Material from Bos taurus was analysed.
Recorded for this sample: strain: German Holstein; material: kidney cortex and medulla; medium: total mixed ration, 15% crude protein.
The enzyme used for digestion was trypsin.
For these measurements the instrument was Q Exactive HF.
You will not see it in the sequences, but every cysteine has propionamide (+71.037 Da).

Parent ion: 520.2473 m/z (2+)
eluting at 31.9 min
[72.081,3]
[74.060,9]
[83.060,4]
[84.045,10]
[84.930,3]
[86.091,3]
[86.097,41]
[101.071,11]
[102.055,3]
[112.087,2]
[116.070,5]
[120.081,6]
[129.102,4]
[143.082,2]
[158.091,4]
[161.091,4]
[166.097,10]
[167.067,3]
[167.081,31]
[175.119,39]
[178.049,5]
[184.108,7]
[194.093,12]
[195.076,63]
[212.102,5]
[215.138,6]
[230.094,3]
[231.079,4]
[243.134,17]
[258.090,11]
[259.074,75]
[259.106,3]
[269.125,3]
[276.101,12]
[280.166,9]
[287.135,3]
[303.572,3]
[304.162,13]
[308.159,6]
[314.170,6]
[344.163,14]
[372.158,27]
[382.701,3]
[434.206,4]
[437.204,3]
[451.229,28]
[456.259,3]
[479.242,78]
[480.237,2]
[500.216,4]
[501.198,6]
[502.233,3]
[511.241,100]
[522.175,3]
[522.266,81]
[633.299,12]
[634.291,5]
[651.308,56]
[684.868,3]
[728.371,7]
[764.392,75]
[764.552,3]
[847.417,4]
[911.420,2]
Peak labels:
y1+ +R 175.119
y2+ +E 304.162
y3+ +F 451.229
y4+ +A 522.266
y5+ +E 651.308
y6+ +L 764.392
y6++ 382.701
y7+ +M(ox) 911.420
b2+ +QM(ox) 276.101
y1-NH3+ 158.091
y2-NH3+ 287.135
y3-NH3+ 434.206
y5-H2O+ 633.299
b2-CH4SO+ 212.102
b2-H2O+ 258.090
b2-NH3+ 259.074
b3-NH3+ 372.158
b4-H2O+ 500.216
b4-NH3+ 501.198
a1+ 101.071
p-H2O++ 511.241
internal-LE-CO 215.138
internal-LE 243.134
internal-LEA 314.170
imm. E-H2O 84.045
imm. L/I 86.097
imm. E 102.055
imm. R-NH3 112.087
imm. F 120.081
Top hit: QM(ox)LEAFER - 99%
Modifications: oxidation on M2 | Molecular formula: C44H70N12O15S | Theoretical neutral mass: 1038.4804 Da | Mass error: -0.4 ppm | Explained intensity: 67% | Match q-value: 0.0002 | From protein: N-acetylneuraminate lyase (NPL, Q29RY9) | Position in protein: 229-236 | Species: Bos taurus